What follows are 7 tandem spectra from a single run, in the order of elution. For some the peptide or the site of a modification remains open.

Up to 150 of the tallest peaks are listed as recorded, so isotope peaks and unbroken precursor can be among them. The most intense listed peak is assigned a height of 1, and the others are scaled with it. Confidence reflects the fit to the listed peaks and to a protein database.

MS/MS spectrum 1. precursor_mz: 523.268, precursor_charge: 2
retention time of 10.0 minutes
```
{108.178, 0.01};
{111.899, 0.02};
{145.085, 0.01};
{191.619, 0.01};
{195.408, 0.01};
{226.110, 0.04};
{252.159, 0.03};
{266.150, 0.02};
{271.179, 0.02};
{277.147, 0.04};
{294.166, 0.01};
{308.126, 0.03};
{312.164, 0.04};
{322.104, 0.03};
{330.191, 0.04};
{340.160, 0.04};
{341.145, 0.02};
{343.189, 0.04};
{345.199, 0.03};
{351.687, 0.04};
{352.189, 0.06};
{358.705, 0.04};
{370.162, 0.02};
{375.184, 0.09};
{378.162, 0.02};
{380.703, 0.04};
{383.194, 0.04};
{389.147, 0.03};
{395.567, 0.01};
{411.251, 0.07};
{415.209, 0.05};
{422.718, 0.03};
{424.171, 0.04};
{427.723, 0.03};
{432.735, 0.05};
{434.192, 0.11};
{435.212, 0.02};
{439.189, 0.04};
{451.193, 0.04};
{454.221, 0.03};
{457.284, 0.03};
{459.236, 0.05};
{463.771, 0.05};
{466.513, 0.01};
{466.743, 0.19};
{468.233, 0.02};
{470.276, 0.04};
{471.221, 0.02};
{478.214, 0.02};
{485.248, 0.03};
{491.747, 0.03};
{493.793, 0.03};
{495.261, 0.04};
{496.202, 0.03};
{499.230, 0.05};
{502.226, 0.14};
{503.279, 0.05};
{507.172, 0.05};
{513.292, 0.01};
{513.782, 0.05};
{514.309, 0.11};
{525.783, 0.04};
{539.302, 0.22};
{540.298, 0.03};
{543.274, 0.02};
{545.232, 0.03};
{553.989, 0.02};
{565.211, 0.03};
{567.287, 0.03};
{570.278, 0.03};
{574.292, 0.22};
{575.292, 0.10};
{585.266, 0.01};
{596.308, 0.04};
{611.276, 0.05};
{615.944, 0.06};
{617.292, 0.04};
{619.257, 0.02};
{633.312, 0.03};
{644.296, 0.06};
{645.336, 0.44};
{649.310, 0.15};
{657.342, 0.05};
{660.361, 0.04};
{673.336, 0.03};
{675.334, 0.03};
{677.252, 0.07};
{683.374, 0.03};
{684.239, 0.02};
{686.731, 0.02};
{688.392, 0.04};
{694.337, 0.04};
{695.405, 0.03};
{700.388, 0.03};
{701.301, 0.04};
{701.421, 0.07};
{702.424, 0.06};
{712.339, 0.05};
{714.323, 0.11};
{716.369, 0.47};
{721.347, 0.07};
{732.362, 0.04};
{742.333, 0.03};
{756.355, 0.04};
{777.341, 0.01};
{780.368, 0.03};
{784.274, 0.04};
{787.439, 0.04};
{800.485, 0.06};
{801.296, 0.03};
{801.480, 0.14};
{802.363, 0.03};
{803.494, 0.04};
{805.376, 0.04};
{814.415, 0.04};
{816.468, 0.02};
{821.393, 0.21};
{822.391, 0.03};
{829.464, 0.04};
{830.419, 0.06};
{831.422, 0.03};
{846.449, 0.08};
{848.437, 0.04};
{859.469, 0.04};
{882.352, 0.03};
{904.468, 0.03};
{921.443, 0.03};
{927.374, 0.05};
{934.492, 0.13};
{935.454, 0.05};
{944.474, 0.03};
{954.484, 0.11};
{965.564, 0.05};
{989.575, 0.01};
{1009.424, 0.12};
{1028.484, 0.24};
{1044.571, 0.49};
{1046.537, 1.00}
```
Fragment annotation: y5 574.292, y6 645.336, y7 716.369, y8 829.464, b6 543.274, y4-H2O 485.248, b4-H2O 383.194, b5-H2O 454.221, y5 isotope 575.292
Possible sequences:
1. ESIAAAQNNK (90%)
Molecular formula: C42H72N14O17

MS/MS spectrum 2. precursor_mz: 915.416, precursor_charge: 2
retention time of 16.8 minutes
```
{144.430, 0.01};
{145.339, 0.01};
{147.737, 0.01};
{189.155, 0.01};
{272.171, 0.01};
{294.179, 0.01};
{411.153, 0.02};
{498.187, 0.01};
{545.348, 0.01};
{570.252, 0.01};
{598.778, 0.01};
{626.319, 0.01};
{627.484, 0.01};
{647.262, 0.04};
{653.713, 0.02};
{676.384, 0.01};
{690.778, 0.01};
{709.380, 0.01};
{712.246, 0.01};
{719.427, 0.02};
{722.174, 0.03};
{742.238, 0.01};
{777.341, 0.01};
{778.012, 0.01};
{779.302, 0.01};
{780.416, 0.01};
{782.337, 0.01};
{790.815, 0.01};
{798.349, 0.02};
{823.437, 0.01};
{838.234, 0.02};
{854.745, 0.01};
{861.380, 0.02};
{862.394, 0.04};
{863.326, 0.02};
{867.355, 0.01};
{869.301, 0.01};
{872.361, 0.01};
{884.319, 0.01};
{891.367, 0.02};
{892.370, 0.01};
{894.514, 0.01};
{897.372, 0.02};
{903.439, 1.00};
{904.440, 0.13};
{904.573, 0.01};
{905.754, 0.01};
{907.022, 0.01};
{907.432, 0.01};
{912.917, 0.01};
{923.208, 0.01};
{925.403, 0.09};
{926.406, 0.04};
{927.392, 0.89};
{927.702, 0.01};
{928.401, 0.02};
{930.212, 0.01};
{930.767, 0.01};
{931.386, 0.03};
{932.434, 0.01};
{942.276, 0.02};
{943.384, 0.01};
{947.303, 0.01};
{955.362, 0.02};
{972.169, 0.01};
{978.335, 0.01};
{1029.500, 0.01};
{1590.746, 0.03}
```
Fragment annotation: none
Possible sequences: no peptide assigned

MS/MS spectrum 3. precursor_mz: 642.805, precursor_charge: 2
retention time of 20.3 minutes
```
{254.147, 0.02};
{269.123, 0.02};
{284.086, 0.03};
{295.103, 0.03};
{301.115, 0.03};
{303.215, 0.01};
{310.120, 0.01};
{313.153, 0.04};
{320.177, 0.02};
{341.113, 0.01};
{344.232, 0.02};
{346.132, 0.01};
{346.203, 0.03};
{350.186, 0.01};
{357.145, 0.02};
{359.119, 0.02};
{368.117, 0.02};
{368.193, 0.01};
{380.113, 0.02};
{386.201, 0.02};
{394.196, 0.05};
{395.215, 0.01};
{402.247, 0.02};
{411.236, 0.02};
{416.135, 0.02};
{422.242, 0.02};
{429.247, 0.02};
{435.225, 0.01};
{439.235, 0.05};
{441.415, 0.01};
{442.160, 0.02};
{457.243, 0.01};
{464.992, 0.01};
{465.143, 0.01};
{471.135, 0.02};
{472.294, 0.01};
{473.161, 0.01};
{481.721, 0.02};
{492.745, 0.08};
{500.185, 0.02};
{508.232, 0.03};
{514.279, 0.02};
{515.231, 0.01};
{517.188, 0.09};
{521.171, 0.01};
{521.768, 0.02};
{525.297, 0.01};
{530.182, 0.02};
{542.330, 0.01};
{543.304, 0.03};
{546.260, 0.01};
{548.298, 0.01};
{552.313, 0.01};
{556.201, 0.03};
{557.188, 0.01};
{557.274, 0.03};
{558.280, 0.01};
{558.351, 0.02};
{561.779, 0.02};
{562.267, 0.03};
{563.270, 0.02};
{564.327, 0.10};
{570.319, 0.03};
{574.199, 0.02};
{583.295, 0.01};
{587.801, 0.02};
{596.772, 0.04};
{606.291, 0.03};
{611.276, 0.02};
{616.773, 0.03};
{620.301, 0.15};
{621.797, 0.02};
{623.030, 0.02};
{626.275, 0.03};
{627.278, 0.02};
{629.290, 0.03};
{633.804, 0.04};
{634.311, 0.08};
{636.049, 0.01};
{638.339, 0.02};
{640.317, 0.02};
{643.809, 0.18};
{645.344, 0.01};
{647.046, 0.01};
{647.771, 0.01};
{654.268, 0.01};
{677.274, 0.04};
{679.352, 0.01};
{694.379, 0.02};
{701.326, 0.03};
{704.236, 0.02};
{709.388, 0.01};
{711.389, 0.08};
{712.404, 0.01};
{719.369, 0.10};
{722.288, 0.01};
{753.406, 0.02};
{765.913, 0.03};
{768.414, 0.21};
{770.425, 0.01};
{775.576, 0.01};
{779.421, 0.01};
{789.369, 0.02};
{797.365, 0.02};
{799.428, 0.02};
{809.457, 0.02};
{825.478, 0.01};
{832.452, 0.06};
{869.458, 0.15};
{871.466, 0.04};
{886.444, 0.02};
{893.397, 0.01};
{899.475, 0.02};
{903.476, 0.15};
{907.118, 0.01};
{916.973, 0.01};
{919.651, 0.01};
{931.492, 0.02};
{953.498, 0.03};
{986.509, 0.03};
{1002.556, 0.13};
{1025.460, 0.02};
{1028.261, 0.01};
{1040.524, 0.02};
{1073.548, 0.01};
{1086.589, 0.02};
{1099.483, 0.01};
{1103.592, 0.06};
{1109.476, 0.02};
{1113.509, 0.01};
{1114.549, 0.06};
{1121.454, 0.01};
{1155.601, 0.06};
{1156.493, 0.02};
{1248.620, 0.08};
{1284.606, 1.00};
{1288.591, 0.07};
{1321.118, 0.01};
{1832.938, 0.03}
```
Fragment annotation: y2 303.215, y4 564.327, y5 711.389, y6 768.414, y7 869.458, y8²⁺ 492.745, y9 1113.509, y9²⁺ 557.274, b3 301.115, b4 416.135, b5 517.188, b6 574.199, y5-NH3 694.379, b3-NH3 284.086, b6-H2O 556.201, b6-NH3 557.188, b10-NH3 1121.454, precursor-H2O²⁺ 633.804, internal NED 359.119
Possible sequences:
1. GNEDTGFFNRK (99%)
Molecular formula: C55H81N17O19

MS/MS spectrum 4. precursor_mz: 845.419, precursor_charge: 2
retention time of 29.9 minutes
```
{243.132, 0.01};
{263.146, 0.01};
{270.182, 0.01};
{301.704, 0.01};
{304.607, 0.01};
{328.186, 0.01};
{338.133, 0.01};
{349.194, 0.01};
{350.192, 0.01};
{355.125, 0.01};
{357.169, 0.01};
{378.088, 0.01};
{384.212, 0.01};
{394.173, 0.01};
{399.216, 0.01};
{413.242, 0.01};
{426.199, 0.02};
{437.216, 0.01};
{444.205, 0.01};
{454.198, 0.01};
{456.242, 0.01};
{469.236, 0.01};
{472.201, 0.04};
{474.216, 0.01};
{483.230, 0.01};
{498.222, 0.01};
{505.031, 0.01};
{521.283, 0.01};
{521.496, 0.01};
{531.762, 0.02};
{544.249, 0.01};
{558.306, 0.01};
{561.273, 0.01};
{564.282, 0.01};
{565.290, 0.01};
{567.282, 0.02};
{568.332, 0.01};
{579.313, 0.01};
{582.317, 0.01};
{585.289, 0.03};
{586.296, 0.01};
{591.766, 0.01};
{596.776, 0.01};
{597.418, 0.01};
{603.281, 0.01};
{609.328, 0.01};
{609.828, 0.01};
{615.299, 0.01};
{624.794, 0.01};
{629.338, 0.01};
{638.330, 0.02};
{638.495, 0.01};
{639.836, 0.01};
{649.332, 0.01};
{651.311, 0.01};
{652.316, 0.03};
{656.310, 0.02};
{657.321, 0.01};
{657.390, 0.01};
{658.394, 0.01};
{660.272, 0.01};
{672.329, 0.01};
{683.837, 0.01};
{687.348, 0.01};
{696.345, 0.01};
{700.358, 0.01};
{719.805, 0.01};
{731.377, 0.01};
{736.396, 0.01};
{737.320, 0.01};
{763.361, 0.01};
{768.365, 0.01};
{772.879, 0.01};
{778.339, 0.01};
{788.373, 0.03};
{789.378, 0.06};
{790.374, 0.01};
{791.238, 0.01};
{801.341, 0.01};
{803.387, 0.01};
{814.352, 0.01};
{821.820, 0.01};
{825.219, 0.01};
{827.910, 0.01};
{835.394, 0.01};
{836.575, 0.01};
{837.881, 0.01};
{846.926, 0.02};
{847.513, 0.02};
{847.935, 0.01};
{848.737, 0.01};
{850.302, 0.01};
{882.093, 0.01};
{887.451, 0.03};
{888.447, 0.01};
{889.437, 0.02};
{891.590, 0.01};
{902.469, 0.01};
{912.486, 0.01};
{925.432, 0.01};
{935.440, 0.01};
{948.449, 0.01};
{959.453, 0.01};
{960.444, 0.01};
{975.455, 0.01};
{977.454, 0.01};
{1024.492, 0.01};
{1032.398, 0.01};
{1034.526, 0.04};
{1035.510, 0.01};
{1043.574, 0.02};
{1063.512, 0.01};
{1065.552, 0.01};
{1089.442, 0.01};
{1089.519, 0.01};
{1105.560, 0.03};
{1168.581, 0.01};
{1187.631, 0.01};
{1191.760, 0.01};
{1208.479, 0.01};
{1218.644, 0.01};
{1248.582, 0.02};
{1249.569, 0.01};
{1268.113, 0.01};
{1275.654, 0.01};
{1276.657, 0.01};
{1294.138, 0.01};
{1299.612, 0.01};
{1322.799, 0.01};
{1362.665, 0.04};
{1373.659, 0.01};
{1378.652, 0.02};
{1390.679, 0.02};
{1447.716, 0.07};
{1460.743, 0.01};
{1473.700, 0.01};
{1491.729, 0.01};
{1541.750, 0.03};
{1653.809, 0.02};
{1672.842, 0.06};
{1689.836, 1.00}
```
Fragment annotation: y3 349.194, y6 564.282, y7 651.311, y8 788.373, y9 887.451, y10 1034.526, y11 1105.560, y12 1218.644, y12²⁺ 609.828, y13 1275.654, y13²⁺ 638.330, y14 1390.679, y15 1447.716, b2 243.132, b5 472.201, b6 585.289, b8 803.387, b9 902.469, y14-NH3 1373.659, b5-H2O 454.198, b6-H2O 567.282, b16-H2O²⁺ 763.361, precursor 1689.836, y6 isotope 565.290, b6 isotope 586.296, y9 isotope 888.447, y13 isotope 1276.657
Possible sequences:
1. IEGDGIAFVHSGGTMAK (99%)
Molecular formula: C73H116N20O24S

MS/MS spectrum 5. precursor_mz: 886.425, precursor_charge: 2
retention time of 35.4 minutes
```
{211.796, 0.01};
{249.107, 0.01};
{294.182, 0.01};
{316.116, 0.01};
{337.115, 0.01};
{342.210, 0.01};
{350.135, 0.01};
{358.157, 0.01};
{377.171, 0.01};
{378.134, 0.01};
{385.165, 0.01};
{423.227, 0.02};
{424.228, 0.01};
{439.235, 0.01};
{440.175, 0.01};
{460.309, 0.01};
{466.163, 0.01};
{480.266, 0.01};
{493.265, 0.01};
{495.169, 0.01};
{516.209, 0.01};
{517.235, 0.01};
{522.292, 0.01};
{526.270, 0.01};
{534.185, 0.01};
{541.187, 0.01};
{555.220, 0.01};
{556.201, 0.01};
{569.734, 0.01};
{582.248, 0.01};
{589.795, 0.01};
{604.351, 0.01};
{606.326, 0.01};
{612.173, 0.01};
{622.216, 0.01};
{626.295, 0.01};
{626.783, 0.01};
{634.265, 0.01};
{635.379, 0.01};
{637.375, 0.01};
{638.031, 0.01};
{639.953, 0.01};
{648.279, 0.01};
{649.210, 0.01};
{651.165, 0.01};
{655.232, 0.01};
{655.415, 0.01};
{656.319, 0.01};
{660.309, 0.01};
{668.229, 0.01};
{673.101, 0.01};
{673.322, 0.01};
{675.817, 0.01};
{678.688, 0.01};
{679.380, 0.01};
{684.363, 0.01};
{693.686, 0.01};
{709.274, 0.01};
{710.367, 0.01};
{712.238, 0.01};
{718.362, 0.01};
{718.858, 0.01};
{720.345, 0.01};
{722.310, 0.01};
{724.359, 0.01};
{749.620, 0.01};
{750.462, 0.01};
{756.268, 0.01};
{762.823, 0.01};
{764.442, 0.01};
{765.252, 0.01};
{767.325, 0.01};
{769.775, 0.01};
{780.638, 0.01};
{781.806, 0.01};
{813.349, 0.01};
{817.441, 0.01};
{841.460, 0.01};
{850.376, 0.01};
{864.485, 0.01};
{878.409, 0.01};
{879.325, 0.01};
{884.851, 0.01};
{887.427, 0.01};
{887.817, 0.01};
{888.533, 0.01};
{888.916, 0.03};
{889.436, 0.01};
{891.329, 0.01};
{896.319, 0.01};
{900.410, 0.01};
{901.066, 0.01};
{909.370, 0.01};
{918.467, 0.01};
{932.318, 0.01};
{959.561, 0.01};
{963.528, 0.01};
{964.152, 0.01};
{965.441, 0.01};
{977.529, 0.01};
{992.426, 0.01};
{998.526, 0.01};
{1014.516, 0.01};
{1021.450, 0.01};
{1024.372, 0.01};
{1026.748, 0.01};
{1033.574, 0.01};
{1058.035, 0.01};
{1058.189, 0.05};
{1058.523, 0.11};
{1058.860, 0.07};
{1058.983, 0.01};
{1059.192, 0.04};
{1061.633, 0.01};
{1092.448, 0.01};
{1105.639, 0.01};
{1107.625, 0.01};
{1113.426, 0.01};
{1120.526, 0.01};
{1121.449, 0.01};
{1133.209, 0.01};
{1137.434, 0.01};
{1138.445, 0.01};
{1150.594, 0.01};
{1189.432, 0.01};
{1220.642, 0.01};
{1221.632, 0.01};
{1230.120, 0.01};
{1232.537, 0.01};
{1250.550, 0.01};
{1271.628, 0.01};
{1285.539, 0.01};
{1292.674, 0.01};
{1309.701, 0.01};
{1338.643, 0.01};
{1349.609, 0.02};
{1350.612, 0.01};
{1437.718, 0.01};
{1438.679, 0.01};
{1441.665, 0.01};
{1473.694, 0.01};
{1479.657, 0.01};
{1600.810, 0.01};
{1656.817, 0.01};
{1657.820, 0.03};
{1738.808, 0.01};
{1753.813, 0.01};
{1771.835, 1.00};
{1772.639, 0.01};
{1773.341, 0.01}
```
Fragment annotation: y2 294.182, y3 423.227, y4 522.292, y5 635.379, y8 977.529, y9 1105.639, y10 1220.642, y12²⁺ 718.858, y14 1656.817, b8 909.370, b9 1024.372, b11 1250.550, b12 1349.609, y8-H2O²⁺ 480.266, y12-NH3²⁺ 710.367, b5-H2O 534.185, b6-H2O 649.210, b11-H2O 1232.537, precursor 1771.835, y3 isotope 424.228, b12 isotope 1350.612
Possible sequences:
1. DGYESDKNDIIVEFK (60%)

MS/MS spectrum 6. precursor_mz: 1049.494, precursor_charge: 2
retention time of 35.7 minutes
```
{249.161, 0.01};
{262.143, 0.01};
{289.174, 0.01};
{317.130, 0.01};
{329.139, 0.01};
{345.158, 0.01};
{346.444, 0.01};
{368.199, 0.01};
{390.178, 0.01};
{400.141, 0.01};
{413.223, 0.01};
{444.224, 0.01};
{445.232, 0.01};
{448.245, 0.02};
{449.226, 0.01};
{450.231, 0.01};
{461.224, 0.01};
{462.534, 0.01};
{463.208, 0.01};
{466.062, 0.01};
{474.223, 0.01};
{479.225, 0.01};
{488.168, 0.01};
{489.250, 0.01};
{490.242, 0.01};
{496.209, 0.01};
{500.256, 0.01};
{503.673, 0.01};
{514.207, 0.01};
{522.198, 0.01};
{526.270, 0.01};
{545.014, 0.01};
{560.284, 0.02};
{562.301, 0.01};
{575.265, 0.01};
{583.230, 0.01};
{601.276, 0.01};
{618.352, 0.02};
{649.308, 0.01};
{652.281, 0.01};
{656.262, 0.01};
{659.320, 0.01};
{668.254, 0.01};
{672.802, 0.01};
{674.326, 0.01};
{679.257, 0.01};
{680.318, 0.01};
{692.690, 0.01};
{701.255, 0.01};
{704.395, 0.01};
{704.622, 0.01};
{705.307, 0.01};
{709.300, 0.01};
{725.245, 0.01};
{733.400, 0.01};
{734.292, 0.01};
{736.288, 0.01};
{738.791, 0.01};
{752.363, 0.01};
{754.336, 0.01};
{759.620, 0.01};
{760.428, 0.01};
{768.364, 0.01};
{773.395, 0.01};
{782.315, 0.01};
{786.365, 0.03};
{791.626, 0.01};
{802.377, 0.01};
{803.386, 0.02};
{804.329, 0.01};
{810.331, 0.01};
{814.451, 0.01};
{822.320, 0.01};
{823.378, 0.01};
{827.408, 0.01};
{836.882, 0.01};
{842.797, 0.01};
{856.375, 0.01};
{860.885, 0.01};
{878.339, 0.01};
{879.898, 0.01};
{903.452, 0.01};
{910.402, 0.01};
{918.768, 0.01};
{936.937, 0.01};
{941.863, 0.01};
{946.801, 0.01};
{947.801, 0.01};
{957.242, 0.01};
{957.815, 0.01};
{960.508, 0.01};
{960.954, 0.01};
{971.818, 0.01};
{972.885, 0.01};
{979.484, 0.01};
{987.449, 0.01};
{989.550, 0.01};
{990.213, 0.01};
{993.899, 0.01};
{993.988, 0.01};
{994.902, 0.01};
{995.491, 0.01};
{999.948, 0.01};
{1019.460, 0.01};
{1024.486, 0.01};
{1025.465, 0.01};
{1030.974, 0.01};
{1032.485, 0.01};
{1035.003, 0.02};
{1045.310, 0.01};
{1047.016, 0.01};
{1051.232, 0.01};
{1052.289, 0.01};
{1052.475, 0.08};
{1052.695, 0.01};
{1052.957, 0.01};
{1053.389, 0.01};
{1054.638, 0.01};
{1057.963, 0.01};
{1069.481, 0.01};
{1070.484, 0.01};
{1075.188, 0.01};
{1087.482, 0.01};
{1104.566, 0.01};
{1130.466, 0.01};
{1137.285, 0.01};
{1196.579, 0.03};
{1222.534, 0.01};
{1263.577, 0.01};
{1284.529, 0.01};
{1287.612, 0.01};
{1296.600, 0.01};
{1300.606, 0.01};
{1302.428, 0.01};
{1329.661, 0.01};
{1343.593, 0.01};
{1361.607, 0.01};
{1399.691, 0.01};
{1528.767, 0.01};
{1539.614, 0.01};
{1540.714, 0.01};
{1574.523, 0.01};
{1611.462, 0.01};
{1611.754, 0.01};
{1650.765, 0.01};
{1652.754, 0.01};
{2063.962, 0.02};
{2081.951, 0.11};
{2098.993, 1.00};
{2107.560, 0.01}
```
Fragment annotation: y2 262.143, y4 448.245, y6 618.352, y13 1296.600, b5 489.250, b6 560.284, b7 674.326, b8 802.377, b17 1650.765, b12-NH3 1087.482
Possible sequences:
1. AGVNFANQTGGSDFNGISVDK (60%)

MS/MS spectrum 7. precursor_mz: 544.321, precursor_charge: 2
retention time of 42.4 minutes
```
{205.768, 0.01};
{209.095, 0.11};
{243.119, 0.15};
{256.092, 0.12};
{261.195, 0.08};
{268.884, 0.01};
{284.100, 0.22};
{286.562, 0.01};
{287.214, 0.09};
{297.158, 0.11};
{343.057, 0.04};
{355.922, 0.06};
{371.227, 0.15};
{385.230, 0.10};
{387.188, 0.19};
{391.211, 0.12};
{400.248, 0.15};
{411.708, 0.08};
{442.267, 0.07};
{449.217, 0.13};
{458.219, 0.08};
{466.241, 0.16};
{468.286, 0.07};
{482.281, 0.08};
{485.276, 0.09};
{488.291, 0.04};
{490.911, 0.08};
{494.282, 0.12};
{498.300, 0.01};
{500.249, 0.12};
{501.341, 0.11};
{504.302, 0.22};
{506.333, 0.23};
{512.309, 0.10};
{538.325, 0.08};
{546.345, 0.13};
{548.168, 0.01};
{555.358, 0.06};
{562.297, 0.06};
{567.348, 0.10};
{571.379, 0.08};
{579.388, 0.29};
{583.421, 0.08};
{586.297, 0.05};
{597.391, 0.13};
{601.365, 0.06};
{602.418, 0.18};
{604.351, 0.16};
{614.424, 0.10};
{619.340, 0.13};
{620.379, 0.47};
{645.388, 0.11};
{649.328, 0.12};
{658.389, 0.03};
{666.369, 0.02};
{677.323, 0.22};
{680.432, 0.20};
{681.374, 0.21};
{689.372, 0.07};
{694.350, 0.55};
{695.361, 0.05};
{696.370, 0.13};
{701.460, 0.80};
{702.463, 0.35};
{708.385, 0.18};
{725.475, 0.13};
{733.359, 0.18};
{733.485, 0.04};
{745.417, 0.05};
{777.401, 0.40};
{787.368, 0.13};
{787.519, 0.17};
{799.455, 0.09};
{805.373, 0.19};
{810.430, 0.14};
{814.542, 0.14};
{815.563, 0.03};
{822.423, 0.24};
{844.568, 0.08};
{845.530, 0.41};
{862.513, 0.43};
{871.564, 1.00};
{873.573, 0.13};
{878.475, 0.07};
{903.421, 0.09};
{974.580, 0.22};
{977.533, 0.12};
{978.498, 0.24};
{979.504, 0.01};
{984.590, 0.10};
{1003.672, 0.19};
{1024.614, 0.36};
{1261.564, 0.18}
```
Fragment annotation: y4 501.341, y5 614.424, y6 701.460, y7 814.542, y8 871.564, b4 387.188, y3-NH3 371.227, b3-H2O 256.092, b8-H2O 810.430, internal SIIQ 442.267, y6 isotope 702.463
Possible sequences:
1. DTGLSIIQLK (99%)
Molecular formula: C48H86N12O16

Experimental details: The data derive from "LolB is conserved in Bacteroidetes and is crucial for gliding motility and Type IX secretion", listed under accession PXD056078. The biological source of the sample is Flavobacterium johnsoniae. Proteolytic enzyme: trypsin. Acquisition was done on timsTOF Pro.